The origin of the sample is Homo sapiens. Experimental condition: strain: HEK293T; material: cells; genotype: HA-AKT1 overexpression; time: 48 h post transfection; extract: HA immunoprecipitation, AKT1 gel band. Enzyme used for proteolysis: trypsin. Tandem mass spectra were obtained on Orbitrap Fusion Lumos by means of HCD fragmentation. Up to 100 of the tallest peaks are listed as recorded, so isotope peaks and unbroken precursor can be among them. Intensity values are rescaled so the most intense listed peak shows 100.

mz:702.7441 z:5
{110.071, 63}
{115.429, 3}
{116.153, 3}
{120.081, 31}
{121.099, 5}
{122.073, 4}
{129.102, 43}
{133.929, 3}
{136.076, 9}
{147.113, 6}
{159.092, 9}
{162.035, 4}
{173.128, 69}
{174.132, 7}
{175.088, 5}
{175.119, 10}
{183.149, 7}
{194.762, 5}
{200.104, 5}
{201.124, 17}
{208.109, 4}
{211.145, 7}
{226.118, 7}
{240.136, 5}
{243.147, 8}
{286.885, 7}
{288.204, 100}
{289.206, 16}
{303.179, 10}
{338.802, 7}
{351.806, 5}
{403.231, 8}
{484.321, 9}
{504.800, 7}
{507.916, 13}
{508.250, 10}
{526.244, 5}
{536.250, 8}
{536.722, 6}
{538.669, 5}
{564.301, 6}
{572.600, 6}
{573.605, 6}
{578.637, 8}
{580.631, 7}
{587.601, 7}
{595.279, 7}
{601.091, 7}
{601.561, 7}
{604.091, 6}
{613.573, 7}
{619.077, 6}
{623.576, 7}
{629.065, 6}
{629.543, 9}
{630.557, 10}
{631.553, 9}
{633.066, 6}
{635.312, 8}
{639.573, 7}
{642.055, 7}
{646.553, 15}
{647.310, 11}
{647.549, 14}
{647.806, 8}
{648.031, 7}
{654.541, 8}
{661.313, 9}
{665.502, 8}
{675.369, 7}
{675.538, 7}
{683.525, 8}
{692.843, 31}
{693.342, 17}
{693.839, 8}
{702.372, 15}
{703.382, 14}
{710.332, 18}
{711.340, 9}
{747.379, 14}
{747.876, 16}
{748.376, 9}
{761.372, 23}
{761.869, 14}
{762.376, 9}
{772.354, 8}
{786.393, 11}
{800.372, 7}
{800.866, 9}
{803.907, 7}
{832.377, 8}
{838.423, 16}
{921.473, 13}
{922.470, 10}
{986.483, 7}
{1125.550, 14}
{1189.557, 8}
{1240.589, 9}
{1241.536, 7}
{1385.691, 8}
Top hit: TVNKVC[Carbamidomethyl]FHPTEAHVLLSGSQDGFM[Oxidation]KC[Carbamidomethyl]FDLR (prob. 0.90)
Modifications: carbamidomethylation on C6, oxidation on M24 and carbamidomethylation on C26
Elemental formula: C153H237N43O46S3
Precursor error: +4.3 ppm
Cleavages seen: 13 of 29
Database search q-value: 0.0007
Protein match: GATOR2 complex protein WDR24 (WDR24, Q96S15)
Position in protein: 122-151
Organism: Homo sapiens
Precursor neutral mass: 3508.684 Da
Order not fixed by the main ion series: T1-V2, N3-H8, P9-A12, V14-L15, G18-D21, G22-M24, C26-F27
Fragment matches: 110.071 imm(H), 120.081 imm(F), 173.128 a2, 174.132 a2 13C, 175.119 y1, 201.124 b2, 243.147 internal-NK, 288.204 y2, 289.206 y2 13C, 403.231 y3, 507.916 b13^3, 508.250 b13^3 13C, 526.244 y13^3, 536.250 internal-PTEAH, 578.637 b15^3, 595.279 y9^2, 692.843 b12^2, 693.342 b12^2 13C, 693.839 b12^2 13C2, 710.332 y5, 711.340 y5 13C, 761.372 b13^2, 761.869 b13^2 13C, 762.376 b13^2 13C2, 800.372 y14-CH4SO^2, 832.377 y14^2, 838.423 y6, 986.483 b8, 1125.550 y9-CH4SO, 1189.557 y9, 1240.589 y10-CH4SO